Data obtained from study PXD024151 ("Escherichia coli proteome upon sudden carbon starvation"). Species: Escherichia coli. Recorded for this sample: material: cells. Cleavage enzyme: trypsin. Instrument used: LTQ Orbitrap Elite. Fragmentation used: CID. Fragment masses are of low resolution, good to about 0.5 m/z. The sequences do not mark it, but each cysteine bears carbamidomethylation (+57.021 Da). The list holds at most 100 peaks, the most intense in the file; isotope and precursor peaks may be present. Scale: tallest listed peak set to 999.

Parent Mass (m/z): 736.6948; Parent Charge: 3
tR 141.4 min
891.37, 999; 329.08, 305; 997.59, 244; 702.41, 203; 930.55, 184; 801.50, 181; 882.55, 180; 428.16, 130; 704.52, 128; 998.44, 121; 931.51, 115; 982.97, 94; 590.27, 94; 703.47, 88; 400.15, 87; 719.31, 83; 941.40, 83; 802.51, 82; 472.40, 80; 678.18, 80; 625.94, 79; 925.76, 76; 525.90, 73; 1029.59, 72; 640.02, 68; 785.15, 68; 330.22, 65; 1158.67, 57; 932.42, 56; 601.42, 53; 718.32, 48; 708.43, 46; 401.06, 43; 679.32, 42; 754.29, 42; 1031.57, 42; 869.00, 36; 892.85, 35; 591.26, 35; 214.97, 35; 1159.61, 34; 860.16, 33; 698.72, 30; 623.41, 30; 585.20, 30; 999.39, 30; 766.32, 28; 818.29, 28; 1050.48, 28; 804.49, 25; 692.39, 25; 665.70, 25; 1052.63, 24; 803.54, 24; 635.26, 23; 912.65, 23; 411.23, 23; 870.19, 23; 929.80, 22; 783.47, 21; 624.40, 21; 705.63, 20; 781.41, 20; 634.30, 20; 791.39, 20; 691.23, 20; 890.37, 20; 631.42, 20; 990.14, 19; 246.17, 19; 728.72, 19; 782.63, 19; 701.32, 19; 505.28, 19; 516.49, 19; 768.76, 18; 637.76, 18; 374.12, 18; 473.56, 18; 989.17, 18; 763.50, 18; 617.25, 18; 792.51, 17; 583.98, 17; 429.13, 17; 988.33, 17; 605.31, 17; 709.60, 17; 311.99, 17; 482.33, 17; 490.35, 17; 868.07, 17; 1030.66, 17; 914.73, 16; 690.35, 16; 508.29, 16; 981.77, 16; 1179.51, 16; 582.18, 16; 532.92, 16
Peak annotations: -
Peptide call: no reliable match
Neutral mass: 2207.063 Da